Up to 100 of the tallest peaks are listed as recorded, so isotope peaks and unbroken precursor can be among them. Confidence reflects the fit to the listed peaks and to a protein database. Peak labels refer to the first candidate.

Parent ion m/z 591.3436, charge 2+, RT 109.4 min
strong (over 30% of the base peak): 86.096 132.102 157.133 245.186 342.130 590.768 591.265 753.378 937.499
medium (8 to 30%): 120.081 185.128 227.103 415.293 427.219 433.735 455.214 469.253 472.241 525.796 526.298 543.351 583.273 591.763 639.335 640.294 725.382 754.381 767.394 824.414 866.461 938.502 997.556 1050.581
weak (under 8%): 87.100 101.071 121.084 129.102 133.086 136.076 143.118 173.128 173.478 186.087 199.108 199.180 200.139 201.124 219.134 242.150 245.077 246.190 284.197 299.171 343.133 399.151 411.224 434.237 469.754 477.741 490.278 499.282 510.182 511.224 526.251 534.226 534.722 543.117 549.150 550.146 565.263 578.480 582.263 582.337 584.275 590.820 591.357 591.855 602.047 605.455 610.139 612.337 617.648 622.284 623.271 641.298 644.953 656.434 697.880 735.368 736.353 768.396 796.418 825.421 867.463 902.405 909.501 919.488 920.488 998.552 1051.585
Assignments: 132.102 -> y1+ | 245.186 -> y2+ | 415.293 -> y4+ | 543.351 -> y5+ | 656.434 -> y6+ | 997.556 -> y9+ | 185.128 -> b2+ | 411.224 -> b4+ | 526.251 -> b5+ | 639.335 -> b6+ | 767.394 -> b7+ | 824.414 -> b8+ | 937.499 -> b9+ | 1050.581 -> b10+ | 919.488 -> b9-H2O+ | 157.133 -> a2+ | 796.418 -> a8+ | 909.501 -> a9+ | 582.337 -> precursor-H2O++ | 186.087 -> int. QG | 199.108 -> int. PE-CO | 227.103 -> int. PE | 242.150 -> int. LQ | 245.077 -> int. ED | 284.197 -> int. GIL | 299.171 -> int. LQG | 342.130 -> int. PED | 455.214 -> int. LPED | 583.273 -> int. PEDLQ | 640.294 -> int. PEDLQG | 86.096 -> imm L/I | 101.071 -> imm Q | 87.100 -> imm L/I M+1 | 246.190 -> y2+ M+1 | 343.133 -> int. PED M+1 | 584.275 -> int. PEDLQ M+1 | 641.298 -> int. PEDLQG M+1 | 768.396 -> b7+ M+1 | 825.421 -> b8+ M+1 | 920.488 -> b9-H2O+ M+1 | 938.502 -> b9+ M+1 | 998.552 -> y9+ M+1 | 1051.585 -> b10+ M+1
Best hit: ALPEDLQGILL (firm, 99%)
Monoisotopic mass: 1180.6703 Da
Mass error: +2.0 ppm
Matched intensity: 58%
Cleavages seen: 8 of 10
Organism: Homo sapiens
Precursor neutral mass: 1180.673 Da

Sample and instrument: Sample source (organism): Homo sapiens. Recorded for this sample: run type: fraction series; strain: SK-N-MC expressing HLA-A*02:01; material: cells; health: Ewing sarcoma; treatment: interferon gamma; dose: 100 IU/mL; time: 24 h; extract: HLA class I peptides (bb7.2 immunoprecipitation); fraction: 8. There was no protease digestion in this experiment. Note that the data were acquired on Orbitrap Fusion with HCD fragmentation.